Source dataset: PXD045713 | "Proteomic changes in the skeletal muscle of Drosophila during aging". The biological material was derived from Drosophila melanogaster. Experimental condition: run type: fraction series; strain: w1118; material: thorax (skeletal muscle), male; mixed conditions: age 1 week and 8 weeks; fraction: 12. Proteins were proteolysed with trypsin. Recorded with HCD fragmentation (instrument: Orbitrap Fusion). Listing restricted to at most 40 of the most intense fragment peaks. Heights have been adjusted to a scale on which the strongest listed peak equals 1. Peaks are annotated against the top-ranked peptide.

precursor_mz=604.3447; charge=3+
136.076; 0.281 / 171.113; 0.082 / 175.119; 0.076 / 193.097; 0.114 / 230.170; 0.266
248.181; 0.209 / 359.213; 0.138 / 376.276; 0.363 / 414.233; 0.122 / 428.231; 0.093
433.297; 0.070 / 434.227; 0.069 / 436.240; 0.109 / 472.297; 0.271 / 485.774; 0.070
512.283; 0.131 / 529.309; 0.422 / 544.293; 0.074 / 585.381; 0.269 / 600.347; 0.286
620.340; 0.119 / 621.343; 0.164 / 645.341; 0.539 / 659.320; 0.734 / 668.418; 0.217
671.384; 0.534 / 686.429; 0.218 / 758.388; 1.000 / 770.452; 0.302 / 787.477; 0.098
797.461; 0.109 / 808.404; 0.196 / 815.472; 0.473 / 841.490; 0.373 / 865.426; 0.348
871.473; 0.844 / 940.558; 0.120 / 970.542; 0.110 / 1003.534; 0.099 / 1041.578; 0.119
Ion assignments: y1 175.12; y5 529.31; y6 600.35; y7 671.38; y8 770.45; y9 841.49; y10 940.56; b3 544.29; b4 659.32; b5 758.39; b6 871.47; b7 970.54; b8 1041.58; y5-17 512.28; int(VA) 171.11; intact tag 230.17
Peptide candidates:
1. [TMT6plex]-AQDDVLVAVAAPGVTR (confident, 99%)
Modified residues: a TMT 6/10/11-plex tag on the N-terminus; Formula: C76[13C]4H136N21[15N]O25; Explained intensity: 53%; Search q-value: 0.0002